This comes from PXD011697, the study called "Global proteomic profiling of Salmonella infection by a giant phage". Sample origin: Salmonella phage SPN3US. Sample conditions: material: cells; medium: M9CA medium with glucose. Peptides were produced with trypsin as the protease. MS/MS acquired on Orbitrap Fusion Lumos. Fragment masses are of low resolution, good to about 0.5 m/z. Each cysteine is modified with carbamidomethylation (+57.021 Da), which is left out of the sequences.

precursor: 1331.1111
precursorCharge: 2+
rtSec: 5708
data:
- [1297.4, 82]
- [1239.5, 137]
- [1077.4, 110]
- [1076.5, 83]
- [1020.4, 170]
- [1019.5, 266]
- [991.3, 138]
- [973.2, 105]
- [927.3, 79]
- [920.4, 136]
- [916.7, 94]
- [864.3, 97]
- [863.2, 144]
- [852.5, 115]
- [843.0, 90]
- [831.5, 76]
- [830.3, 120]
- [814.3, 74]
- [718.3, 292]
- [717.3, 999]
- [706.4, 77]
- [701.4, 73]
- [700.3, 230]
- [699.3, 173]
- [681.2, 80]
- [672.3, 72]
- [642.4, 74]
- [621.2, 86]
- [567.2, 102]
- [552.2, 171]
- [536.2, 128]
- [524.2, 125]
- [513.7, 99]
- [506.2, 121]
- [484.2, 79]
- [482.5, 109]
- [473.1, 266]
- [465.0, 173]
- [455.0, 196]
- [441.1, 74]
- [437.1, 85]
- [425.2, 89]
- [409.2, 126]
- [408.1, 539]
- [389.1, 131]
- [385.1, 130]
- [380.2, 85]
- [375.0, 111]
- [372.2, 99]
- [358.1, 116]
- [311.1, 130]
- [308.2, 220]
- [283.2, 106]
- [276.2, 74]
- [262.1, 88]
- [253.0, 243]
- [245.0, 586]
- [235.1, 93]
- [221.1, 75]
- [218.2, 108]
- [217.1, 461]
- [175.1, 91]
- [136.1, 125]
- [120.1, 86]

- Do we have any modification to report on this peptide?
  Yes, it carries oxidation on M16.

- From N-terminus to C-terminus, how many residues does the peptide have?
  Residue count: 24.

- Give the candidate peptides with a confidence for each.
  #1 FGSTLGHYGVGYGPYM[Oxidation]QLPFYGSF - 0.99

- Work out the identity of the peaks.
  136.1	imm Y
235.1	y2-18
253.0	y2
375.0	b4-18
473.1	y4
506.2	b5
672.3	a7
699.3	y6-18
700.3	b7
701.4	b7 isotope
717.3	y6
718.3	y6 isotope
830.3	y7
831.5	y7 isotope
852.5	b16^2
863.2	b8
864.3	b8 isotope
920.4	b9
1019.5	b10
1020.4	b10 isotope
1076.5	b11
1239.5	b12

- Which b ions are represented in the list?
  b5, b7, b8, b9, b10, b11, b12 and b16.

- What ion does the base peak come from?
  At m/z 717.3 the ion is y6, which denotes the last 6 residues (PFYGSF), charge 1+.

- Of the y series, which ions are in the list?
  y2, y4, y6 and y7.